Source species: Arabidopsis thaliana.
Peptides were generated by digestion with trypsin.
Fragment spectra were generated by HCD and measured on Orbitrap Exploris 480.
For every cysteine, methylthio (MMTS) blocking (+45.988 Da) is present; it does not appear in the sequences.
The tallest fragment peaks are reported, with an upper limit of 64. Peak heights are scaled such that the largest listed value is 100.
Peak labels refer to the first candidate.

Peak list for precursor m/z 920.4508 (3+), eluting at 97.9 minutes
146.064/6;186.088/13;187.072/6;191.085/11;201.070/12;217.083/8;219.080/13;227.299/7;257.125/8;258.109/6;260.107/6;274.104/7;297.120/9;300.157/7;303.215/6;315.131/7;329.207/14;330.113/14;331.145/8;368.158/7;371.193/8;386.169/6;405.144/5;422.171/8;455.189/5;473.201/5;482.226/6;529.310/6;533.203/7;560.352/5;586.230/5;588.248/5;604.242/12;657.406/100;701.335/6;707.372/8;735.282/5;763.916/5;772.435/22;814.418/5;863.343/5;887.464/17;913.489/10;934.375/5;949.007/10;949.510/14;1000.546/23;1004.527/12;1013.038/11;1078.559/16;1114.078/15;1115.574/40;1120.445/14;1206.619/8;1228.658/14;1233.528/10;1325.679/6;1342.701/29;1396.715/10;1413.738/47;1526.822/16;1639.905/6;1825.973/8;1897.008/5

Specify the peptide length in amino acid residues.
26 residues.

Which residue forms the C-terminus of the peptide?
Lysine, i.e. K.

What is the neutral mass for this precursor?
That works out to 2758.331 Da: (m/z − 1.00728) × 3.

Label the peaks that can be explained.
y2: 303.215
y5: 560.352
y6: 657.406
y6^2: 329.207
y7: 772.435
y8: 887.464
y9: 1000.546
y10: 1115.574
y11: 1228.658
y12: 1342.701
y13: 1413.738
y13^2: 707.372
y14: 1526.822
y14^2: 763.916
y15: 1639.905
y17: 1825.973
y17^2: 913.489
y18: 1897.008
y18^2: 949.007
y19^2: 1013.038
y20^2: 1078.559
y21^2: 1114.078
y23^2: 1206.619
b2: 219.080
b4: 405.144
b5: 533.203
b6: 604.242
b7: 735.282
b8: 863.343
b9: 934.375
b11: 1120.445
b12: 1233.528
y12-NH3: 1325.679
y13-NH3: 1396.715
y19-NH3^2: 1004.527
b2-H2O: 201.070
b3-H2O: 330.113
b6-H2O: 586.230
a2: 191.085
internal GQ: 186.088
internal EG: 187.072
internal SE: 217.083
internal GQA: 257.125
internal AGE: 258.109
internal MQ: 260.107
internal SEG: 274.104
internal EGQ-H2O: 297.120
internal GEL: 300.157
internal EGQ: 315.131
internal QAM: 331.145
internal AGEL: 371.193
internal EGQA: 386.169
y18^2+i: 949.510

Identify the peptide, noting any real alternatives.
* MSEGQAMQAGELIANLDLDDPSAVRK 99%

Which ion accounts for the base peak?
Assignment for m/z 657.406: y6, i.e. the last 6 residues (PSAVRK), charge 1+.

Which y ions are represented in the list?
y2, y5, y6, y7, y8, y9, y10, y11, y12, y13, y14, y15, y17, y18, y19, y20, y21 and y23.

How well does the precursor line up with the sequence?
m/z (calc) = 920.4495; error = +1.4 ppm.